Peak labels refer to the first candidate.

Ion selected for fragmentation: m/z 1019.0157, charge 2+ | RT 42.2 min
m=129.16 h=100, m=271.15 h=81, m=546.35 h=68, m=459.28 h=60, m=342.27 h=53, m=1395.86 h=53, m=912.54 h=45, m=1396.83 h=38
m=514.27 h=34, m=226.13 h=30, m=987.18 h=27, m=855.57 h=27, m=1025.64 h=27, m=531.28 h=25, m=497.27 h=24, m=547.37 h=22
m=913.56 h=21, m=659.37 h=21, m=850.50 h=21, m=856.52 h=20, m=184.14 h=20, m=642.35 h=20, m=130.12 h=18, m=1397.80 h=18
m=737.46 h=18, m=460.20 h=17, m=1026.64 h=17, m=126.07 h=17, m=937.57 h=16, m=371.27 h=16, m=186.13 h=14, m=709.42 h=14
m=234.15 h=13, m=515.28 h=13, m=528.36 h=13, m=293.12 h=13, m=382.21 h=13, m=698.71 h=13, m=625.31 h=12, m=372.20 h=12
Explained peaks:
mz,ion
234.15,y2
459.28,y4
546.35,y5
659.37,y6
855.57,y8
912.54,y9
1025.64,y10
1395.86,y14
698.71,y14^2
271.15,b2
342.27,b3
514.27,b5
642.35,b6
528.36,y5-H2O
382.21,b4-NH3
497.27,b5-NH3
625.31,b6-NH3
129.16,a1
371.27,a4
460.20,y4+i
515.28,b5+i
547.37,y5+i
913.56,y9+i
1026.64,y10+i
1396.83,y14+i
Candidate: [Carbamidomethyl]-VNAGDQPGTDLGPVISPQSK
Certainty: likely, 65%
Other possibilities: none

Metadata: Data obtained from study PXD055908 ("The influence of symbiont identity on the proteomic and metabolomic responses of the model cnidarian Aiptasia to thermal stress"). In terms of species, the sample is from Exaiptasia diaphana. Conditions of this sample: material: host tissue fraction (symbionts removed). Proteolysis was carried out with trypsin. Peptides were fragmented with HCD and the spectra were recorded on Orbitrap Fusion Lumos. Fragments were measured at unit resolution, so match them within 0.5 m/z.